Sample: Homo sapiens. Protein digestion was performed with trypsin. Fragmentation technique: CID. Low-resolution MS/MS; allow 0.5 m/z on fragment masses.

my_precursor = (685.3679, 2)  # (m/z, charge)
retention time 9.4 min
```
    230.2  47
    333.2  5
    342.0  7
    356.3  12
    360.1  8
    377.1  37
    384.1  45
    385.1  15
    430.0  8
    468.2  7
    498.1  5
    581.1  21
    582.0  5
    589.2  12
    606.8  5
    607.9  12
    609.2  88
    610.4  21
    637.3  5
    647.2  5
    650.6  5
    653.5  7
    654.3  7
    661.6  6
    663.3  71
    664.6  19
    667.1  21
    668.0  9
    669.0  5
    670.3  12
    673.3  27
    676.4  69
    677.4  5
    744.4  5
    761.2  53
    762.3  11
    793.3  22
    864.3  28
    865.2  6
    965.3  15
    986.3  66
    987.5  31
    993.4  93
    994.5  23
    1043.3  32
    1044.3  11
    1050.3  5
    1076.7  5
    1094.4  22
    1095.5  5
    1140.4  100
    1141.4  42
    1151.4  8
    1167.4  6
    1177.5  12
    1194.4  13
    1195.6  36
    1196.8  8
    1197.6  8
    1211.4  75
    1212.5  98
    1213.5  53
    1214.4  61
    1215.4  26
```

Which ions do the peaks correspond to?
360.1,y3-NH3
377.1,y3
384.1,b2
385.1,b2 iso1
609.2,b4
610.4,b4 iso1
647.2,y6-NH3
676.4,precursor-H2O++
761.2,y7
762.3,y7 iso1
793.3,b6
864.3,b7
865.2,b7 iso1
986.3,y9
987.5,y9 iso1
993.4,b8
994.5,b8 iso1
1043.3,y10
1044.3,y10 iso1
1094.4,b9
1095.5,b9 iso1
1167.4,a10
1177.5,b10-H2O
1195.6,b10
1196.8,b10 iso1

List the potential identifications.
(tmt)-PGPQPSAETTR (prob. 0.99)

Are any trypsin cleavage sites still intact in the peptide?
None present.

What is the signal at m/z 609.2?
m/z 609.2: b4, the first 4 residues (PGPQ), charge 1+.